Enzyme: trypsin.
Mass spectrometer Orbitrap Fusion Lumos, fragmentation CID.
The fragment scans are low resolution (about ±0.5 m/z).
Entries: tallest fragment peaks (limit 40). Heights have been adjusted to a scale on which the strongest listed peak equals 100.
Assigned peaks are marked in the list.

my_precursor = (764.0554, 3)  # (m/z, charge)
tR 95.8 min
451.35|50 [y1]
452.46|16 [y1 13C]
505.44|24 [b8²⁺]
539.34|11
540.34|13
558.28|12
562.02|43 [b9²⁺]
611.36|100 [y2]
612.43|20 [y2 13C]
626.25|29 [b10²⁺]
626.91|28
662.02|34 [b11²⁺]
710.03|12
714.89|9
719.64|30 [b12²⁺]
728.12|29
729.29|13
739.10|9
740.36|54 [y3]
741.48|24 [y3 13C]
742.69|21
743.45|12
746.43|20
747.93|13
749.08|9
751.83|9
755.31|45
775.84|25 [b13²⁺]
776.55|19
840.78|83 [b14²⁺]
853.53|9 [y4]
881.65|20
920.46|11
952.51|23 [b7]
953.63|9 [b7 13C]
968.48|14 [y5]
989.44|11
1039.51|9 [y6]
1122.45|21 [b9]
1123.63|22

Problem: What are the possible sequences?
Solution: [+304.2071]-FGGDEAAGLEADLEC[+57.0215]K[+304.2071] (confidence 0.99)

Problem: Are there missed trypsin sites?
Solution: None.